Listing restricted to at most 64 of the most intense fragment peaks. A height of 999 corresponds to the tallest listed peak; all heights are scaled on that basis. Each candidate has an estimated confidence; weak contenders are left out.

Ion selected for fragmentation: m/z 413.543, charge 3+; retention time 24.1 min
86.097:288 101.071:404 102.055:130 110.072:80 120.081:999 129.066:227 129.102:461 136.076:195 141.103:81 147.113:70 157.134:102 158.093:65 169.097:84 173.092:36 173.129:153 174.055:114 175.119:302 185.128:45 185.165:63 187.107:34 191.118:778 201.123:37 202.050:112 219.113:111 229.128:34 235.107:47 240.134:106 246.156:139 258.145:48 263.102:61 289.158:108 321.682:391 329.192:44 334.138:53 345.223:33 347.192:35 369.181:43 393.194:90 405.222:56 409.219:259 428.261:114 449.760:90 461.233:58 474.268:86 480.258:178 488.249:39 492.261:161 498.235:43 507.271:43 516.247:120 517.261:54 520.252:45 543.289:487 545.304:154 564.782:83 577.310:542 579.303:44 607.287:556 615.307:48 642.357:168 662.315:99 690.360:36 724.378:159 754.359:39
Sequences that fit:
- GAEEKFPAYAR (0.99)
PTMs: none | Chemical formula: C56H83N15O17 | Monoisotopic mass: 1237.6091 Da | Backbone bonds with an ion: 7 of 10 | From protein: Amidohydrolase-related domain-containing protein (FRAAL5637, Q0RE42) | Residues: 246-256 | Neutral mass: 1237.607 Da | Order taken from the database: G1-A2, E3-K5
Ions assigned:
175.12: y1
246.16: y2
409.22: y3
480.26: y4
577.31: y5
289.16: y5^2
724.38: y6
129.07: b2
662.32: b6
158.09: y1-NH3
229.13: y2-NH3
101.07: a2
102.06: immonium E
120.08: immonium F
136.08: immonium Y

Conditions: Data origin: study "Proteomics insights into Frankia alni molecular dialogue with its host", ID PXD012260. The origin of the sample is Frankia alni ACN14a. Conditions of this sample: strain: ACN14a. The proteins had been digested by trypsin. Recorded on Q Exactive.